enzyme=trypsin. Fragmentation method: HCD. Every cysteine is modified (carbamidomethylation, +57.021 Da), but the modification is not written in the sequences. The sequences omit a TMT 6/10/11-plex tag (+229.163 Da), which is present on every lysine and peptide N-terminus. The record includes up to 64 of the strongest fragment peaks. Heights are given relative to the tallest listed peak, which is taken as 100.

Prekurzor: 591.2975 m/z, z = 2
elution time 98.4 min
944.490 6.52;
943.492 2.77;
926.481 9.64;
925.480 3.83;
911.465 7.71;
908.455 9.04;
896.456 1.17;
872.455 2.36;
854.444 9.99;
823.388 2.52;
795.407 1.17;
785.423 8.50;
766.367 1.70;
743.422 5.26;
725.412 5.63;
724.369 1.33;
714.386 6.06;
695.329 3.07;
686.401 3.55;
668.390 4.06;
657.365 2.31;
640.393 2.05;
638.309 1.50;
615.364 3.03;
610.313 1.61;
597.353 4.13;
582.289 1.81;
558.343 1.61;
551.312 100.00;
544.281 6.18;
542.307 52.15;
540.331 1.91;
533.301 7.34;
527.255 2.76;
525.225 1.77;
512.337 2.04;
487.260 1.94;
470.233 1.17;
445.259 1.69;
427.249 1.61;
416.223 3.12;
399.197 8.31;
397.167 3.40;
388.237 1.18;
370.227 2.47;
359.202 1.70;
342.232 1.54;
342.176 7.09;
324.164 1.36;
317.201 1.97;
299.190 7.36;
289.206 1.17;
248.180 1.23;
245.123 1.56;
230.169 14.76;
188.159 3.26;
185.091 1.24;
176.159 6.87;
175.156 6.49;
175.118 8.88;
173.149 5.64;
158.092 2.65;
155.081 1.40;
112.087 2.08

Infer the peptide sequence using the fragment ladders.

Precursor neutral mass is 1180.580 Da (m/z 591.2975, charge state 2+).

The y ions, taken from the C-terminus, build up from water plus a proton (19.018):
y1 175.118: +156.100 = R
y3 359.202: +184.084 = a gap that could be P + S
y4 416.223: +57.021 = G
y5 487.260: +71.037 = A
y6 544.281: +57.021 = G
y7 657.365: +113.084 = L/I
y8 714.386: +57.021 = G
y9 785.423: +71.037 = A
Taking the last y ion from MH+ leaves 396.16 = S(+79.97) with the terminal +229.16

The b-ion series, read from the N-terminus, with a start of 1.007 (one proton):
b1 397.167: +396.160 = S(+79.97) with the terminal +229.16
b ion 525.225: +128.058 = a gap that could be Q, or A + G
b ion 638.309: +113.084 = L/I
b ion 695.329: +57.020 = G
b ion 766.367: +71.038 = A
b ion 823.388: +57.021 = G
(MH+ - H2O) less the final b ion: 340.19 = an open gap

Result: S[+79.9663]AGLGAG[184.084]R, incomplete where a mass is shown. Any L could be I.

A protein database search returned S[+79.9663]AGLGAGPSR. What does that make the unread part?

- PS: calculated 184.085, observed 184.084
The peptide's calculated mass is 1180.580 Da.

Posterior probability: 0.99
Fragment assignments:
ion	m/z
imm. R-NH3	112.087
y1-NH3	158.092
y1	175.118
whole tag	230.169
y2-NH3	245.123
y3-NH3	342.176
y3	359.202
b2-H3PO4	370.227
b1	397.167
y4-NH3	399.197
y4	416.223
b3-H3PO4	427.249
y5-NH3	470.233
y5	487.260
b3	525.225
y6-NH3	527.255
b4-H3PO4	540.331
p-H3PO4++	542.307
y6	544.281
p-H2O++	582.289
b5-H3PO4	597.353
a4	610.313
b4	638.309
y7	657.365
b6-H3PO4	668.390
b5	695.329
y8	714.386
b7-H3PO4	725.412
b6	766.367
y9	785.423
b7	823.388